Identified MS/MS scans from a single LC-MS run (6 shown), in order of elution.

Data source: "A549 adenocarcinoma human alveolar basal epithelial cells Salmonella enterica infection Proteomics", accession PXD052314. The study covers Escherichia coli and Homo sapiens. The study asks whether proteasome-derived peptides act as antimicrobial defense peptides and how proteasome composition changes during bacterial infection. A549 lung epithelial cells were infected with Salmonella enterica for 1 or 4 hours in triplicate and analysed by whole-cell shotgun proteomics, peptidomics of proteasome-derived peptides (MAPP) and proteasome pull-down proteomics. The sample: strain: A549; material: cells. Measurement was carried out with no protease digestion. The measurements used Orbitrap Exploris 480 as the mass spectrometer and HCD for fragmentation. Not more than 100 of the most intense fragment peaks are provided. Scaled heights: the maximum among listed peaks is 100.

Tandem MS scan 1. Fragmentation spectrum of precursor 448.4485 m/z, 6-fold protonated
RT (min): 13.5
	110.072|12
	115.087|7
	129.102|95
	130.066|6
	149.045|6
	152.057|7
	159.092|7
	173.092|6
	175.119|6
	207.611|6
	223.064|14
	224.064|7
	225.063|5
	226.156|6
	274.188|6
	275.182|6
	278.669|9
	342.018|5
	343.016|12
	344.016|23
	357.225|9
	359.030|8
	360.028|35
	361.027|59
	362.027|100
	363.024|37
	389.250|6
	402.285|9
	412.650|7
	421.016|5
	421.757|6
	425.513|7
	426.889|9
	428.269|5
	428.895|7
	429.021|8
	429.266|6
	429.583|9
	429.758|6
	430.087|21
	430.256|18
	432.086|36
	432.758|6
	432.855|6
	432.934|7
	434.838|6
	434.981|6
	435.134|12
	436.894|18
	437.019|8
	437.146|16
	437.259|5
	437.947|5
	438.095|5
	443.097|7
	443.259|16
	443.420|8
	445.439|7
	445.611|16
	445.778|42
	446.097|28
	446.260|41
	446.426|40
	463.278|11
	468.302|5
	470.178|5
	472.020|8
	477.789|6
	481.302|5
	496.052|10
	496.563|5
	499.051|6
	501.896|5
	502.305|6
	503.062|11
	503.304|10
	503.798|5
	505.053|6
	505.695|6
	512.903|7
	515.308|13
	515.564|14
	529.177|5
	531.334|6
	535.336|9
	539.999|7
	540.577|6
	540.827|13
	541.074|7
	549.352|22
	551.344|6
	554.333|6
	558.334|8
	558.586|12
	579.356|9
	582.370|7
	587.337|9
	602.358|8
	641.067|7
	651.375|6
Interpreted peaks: y1 175.119; y2 274.188; y4(2+) 275.182; b4(2+) 278.669; b9(3+) 357.225; y3 402.285; b7(2+) 421.757; precursor-H2O(6+) 445.439; precursor-NH3(6+) 445.611; y7(2+) 445.778; y8(2+) 503.304; b9(2+) 535.336; y4 549.352; y9-H2O(2+) 558.334; y14(3+) 582.370
Likeliest peptide: RRKDAKSVKIKKNKDNVKFKVR
Match confidence: 90%
Formula: C118H213N41O30
Theoretical neutral mass: 2684.6402 Da
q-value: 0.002

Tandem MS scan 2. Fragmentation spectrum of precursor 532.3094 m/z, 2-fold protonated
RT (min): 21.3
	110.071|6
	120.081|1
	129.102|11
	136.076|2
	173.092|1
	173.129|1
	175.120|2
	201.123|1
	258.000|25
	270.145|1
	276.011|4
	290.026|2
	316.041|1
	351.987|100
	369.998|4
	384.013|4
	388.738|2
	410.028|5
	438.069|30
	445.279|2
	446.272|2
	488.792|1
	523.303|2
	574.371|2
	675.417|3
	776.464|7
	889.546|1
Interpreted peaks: y1 175.120; b3-H2O 270.145; y7(2+) 388.738; y8(2+) 445.279; y4 446.272; y9(2+) 488.792; precursor-H2O(2+) 523.303; y5 574.371; y6 675.417; y7 776.464; y8 889.546
Likeliest peptide: SSITTKAISR
Match confidence: 90%
Formula: C44H82N14O16
Theoretical neutral mass: 1062.6033 Da
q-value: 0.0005

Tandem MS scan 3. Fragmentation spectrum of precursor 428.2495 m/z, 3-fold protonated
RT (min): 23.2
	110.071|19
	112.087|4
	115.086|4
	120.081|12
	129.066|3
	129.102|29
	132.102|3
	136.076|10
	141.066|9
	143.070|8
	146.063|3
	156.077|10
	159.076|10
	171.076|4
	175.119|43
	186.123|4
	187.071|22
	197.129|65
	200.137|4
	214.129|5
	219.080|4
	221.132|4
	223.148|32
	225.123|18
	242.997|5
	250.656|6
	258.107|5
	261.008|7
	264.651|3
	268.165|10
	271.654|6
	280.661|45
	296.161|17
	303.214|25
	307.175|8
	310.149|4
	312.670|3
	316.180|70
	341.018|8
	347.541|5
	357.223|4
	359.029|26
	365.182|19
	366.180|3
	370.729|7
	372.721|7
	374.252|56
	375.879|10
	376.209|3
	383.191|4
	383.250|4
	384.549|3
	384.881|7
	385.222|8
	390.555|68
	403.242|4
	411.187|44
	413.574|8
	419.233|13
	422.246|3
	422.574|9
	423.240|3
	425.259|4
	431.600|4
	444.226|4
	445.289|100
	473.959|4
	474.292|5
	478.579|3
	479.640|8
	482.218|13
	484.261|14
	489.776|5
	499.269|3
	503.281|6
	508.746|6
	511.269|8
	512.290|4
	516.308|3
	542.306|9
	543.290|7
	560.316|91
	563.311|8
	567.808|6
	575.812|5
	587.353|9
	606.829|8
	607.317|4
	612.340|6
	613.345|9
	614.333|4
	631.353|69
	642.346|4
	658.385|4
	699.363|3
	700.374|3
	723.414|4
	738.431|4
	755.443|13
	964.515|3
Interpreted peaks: imm R-NH3 112.087; y1 132.102; b3(2+) 214.129; b4(2+) 264.651; precursor-H2O(3+) 422.246; precursor-NH3(3+) 422.574; b9-NH3(2+) 503.281; b4-NH3 511.269; y4 516.308; b10-NH3(2+) 567.808; y5 587.353; y6 658.385; y7 755.443
Likeliest peptide: RNRTPAAVREL
Match confidence: 90%
Formula: C53H95N21O16
Theoretical neutral mass: 1281.7266 Da
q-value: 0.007

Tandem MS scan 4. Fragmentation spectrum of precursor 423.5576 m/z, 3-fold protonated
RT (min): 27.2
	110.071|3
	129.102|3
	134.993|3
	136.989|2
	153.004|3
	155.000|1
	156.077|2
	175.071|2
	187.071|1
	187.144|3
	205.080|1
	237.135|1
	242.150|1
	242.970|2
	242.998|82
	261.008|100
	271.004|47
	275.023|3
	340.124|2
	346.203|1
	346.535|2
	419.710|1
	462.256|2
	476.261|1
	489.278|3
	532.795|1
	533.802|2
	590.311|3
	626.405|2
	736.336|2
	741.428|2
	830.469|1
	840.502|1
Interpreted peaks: imm H 110.071; a2 175.071; y2-H2O 187.071; y2 205.080; b3 340.124; b7(2+) 419.710; b9(2+) 532.795; y9(2+) 533.802; b10(2+) 590.311; y7 830.469
Likeliest peptide: SDHVDKRILDA
Match confidence: 90%
Formula: C53H89N17O19
Theoretical neutral mass: 1267.6521 Da
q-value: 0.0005

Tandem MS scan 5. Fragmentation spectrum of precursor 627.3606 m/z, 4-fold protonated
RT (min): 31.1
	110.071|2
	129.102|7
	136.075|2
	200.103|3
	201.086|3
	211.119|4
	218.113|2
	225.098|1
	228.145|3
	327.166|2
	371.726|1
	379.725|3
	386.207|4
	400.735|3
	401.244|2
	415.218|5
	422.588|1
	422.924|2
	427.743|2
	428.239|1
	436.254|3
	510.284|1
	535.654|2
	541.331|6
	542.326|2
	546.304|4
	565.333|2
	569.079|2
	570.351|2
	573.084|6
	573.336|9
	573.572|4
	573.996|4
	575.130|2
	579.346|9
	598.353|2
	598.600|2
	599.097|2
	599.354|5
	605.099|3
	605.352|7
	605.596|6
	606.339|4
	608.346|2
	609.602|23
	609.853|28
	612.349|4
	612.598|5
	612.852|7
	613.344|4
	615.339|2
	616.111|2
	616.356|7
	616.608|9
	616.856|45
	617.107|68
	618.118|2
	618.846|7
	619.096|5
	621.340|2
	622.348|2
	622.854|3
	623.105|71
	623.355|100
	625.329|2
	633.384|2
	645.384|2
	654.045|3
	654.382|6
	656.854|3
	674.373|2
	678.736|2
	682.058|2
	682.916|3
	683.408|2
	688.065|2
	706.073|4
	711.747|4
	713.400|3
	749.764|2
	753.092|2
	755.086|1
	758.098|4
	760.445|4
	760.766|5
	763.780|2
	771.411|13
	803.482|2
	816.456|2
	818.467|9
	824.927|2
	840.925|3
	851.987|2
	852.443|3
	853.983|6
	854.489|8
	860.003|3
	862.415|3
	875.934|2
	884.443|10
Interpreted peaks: imm Y 136.075; y2-H2O 200.103; y2-NH3 201.086; b2-NH3 211.119; y2 218.113; b2 228.145; PQT internal 327.166; y7(2+) 386.207; b6(2+) 400.735; b11(3+) 422.588; b11(3+)+i 422.924; b7-NH3(2+) 427.743; b7(2+) 436.254; b9(2+) 541.331; y5 546.304; b15(3+) 579.346; y21(4+) 609.602; y21(4+)+i 609.853; y11(2+) 621.340; precursor-H2O(4+) 622.854; precursor-NH3(4+) 623.105; precursor-NH3(4+)+i 623.355; b11(2+) 633.384; y18(3+) 654.045; b17(3+) 654.382; y12(2+) 656.854; b12(2+) 682.916; b18(3+) 688.065; y19(3+) 706.073; b19(3+) 711.747; y13(2+) 713.400; y20(3+) 760.445; b20(3+) 763.780; y7 771.411; y15(2+) 818.467; y16(2+) 853.983; b7-NH3 854.489; b15-NH3(2+) 860.003
Likeliest peptide: ARYRPRAPIIAVTRNPQTARQA
Match confidence: 99%
Formula: C108H184N40O29
Theoretical neutral mass: 2505.4153 Da
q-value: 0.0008

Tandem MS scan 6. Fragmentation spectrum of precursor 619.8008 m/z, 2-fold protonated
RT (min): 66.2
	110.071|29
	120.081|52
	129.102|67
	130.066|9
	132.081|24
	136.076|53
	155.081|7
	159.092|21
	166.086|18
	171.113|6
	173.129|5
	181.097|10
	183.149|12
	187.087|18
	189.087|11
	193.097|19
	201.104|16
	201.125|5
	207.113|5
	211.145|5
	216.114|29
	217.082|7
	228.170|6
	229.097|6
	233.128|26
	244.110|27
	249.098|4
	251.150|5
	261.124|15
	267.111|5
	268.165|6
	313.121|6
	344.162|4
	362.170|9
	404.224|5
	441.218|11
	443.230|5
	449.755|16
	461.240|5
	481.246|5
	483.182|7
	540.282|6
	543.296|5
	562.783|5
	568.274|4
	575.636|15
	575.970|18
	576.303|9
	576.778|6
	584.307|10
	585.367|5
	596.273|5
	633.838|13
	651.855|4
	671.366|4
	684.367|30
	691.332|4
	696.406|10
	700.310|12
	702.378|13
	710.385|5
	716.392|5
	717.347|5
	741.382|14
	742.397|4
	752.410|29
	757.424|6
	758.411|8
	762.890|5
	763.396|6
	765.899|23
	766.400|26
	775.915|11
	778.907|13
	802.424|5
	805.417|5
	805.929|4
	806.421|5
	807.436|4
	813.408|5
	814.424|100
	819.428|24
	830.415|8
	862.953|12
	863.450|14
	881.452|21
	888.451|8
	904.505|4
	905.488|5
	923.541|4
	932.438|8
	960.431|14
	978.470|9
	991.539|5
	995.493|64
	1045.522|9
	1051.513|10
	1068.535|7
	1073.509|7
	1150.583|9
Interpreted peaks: imm F 120.081; imm Y 136.076; imm W 159.092; y1 166.086; a2 216.114; b2 244.110; b6 700.310; y6 752.410; y7 881.452; a8 932.438; b8 960.431; y8-NH3 978.470; y8 995.493; a9 1045.522; b9 1073.509
Likeliest peptide: GWNEGRPYLF
Match confidence: 99%
Formula: C59H79N15O15
Theoretical neutral mass: 1237.5880 Da
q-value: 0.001